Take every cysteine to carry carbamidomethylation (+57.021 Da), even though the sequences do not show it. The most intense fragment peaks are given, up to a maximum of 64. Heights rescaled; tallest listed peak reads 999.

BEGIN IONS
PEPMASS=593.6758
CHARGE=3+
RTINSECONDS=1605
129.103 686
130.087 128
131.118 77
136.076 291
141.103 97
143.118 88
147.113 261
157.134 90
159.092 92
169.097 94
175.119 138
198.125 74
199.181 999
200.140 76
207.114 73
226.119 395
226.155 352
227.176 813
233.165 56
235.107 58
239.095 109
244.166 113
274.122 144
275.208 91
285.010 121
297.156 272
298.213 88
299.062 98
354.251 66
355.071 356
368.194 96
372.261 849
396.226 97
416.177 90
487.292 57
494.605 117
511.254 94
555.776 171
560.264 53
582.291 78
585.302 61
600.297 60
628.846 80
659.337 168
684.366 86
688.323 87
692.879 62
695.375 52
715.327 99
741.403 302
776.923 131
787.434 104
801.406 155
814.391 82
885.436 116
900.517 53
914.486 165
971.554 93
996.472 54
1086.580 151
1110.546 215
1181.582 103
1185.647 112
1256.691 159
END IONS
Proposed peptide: ILAPQAVDALKGDDPKK (almost certain)
PTMs: none
Precursor mass error: +6.6 ppm
Share of listed intensity explained: 69%
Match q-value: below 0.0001
Measured neutral mass: 1778.006 Da
Ions assigned: a(2) 199.181, y(3) 372.261, b(2) 227.176, y(1)-H2O 129.103, int PQ 226.119, int PK 226.155, y(14) 2+ 741.403, int APQ 297.156, y(1) 147.113, y(6) 659.337, y(12) 1256.691, y(10) 1086.580, y(15) 2+ 776.923, y(1)-NH3 130.087, y(14) 3+ 494.605, y(11) 1185.647, y(7) 787.434, int PQAV 396.226, int AP-CO 141.103, int APQA 368.194, int PQAVD 511.254, int AP 169.097, y(9) 971.554, y(2) 275.208, int KGDD 416.177, b(3) 298.213, y(13)-NH3 2+ 684.366, y(12) 2+ 628.846, int PQAVDA 582.291, int PQ-CO 198.125, y(3)-H2O 354.251, y(13) 2+ 692.879, y(4) 487.292, y(8) 900.517, b(14)-H2O 2+ 695.375

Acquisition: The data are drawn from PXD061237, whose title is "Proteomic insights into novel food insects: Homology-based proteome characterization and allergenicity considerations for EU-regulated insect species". Six edible insect species were profiled by nanoflow LC-MS/MS to build homology-based protein databases and detect allergens. The design compares species rather than treatments. Sample conditions: material: dried whole insect powder. The peptides come from proteins digested with trypsin. Analysis was carried out on Q Exactive HF.